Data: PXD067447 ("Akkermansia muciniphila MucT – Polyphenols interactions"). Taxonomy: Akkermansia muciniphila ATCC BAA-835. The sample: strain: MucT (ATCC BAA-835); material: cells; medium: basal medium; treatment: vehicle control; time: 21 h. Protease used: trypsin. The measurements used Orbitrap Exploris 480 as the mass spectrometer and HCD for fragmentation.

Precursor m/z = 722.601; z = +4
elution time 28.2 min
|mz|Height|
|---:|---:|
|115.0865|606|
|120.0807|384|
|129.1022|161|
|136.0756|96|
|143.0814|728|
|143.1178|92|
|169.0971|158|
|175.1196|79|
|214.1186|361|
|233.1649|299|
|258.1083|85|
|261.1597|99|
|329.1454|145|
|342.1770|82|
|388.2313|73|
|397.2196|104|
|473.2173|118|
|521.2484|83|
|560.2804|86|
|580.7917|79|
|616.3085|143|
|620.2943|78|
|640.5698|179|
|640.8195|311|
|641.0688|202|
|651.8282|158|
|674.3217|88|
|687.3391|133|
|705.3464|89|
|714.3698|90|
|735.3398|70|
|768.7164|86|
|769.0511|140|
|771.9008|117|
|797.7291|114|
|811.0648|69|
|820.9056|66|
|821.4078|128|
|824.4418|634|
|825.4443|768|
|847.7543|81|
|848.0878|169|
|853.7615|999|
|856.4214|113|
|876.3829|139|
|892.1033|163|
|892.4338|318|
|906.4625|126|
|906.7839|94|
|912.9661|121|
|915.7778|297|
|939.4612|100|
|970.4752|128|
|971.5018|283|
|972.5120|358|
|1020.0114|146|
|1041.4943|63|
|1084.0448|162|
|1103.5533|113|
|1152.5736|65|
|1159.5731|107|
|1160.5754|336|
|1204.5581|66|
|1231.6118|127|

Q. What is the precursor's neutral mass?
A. 2886.375 Da, found by subtracting 1.00728 from the m/z and multiplying the difference by 4.

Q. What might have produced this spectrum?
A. AAADPASHQVDIALTRNDGTCFRWSGK
Posterior probability: 0.99

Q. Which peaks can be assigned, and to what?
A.
mz,ion
115.0865,a2+
120.0807,imm F
129.1022,y1-H2O+
143.0814,b2+
169.0971,int PA
214.1186,b3+
258.1083,int AAD
329.1454,b4+
521.2484,y9++
616.3085,b18+++
768.7164,y20+++
769.0511,y20+++ iso1
797.7291,y21+++
820.9056,y14++
821.4078,y22+++
853.7615,y23+++
856.4214,y15++
892.1033,y24+++
892.4338,y24+++ iso1
912.9661,y16++
915.7778,y25+++
939.4612,y26+++
970.4752,y17++
1020.0114,y18++
1041.4943,y9+
1084.0448,y19++
1152.5736,y20++
1231.6118,y22++
Probably co-isolated: FLTSTTDEPGKAHYGMIGYPLKNTLSDNGDVNR [z=5] - y1+ 175.1196, b2+ 261.1597, y3+ 388.2313, y5+ 560.2804, y6+ 674.3217, y8+ 876.3829, y11+ 1204.5581